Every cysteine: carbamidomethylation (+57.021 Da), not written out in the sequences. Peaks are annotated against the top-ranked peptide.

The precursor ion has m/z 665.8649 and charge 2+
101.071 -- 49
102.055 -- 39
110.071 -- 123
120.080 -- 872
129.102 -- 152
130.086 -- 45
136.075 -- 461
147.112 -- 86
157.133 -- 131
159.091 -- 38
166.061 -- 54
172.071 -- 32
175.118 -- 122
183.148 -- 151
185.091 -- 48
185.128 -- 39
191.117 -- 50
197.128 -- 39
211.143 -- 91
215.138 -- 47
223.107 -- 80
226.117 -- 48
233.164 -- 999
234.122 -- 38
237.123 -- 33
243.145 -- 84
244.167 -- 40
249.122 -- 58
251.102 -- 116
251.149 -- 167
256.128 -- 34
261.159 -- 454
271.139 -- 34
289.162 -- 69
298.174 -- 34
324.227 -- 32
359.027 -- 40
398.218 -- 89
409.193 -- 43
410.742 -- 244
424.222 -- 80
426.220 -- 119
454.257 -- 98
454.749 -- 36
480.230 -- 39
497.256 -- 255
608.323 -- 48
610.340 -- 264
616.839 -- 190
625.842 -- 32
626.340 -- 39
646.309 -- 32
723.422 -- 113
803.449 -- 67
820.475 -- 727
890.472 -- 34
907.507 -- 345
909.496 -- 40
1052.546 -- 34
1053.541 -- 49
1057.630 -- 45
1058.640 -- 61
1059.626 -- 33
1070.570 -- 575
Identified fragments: imm. H = 110.071, imm. F = 120.080, imm. Y = 136.075, IA-CO internal = 157.133, y1 = 175.118, PI-CO internal = 183.148, SP internal = 185.091, IA internal = 185.128, PI internal = 211.143, YS-CO internal = 223.107, a2 = 233.164, b2-H2O = 243.145, YS internal = 251.102, b2 = 261.159, y2 = 289.162, SPI internal = 298.174, PII internal = 324.227, y3-NH3 = 409.193, y7++ = 410.742, b3 = 424.222, y3 = 426.220, y8++ = 454.257, y4-NH3 = 480.230, y4 = 497.256, y5 = 610.340, y6 = 723.422, y7-NH3 = 803.449, y7 = 820.475, y8 = 907.507, y9-NH3 = 1053.541, y9 = 1070.570
Proposed sequence: FIYSPIIAHNR
Assignment confidence: 99%
Modified residues: none
Monoisotopic mass: 1329.7194 Da
Precursor error: -3.1 ppm
Share of listed intensity explained: 79%
Cleavages seen: 9 of 10
From protein: Trafficking protein particle complex subunit 9 (TRAPPC9, Q96Q05)
Location: 571-581
Organism: Homo sapiens

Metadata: Organism(s): Homo sapiens. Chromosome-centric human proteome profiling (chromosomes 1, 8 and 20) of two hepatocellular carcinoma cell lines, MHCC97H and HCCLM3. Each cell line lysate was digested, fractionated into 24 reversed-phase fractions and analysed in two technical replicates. Experimental condition: run type: fraction series; strain: HCCLM3; material: cells; health: hepatocellular carcinoma; method: Q Exactive, data-dependent LC-MS/MS. Fragmentation type: HCD.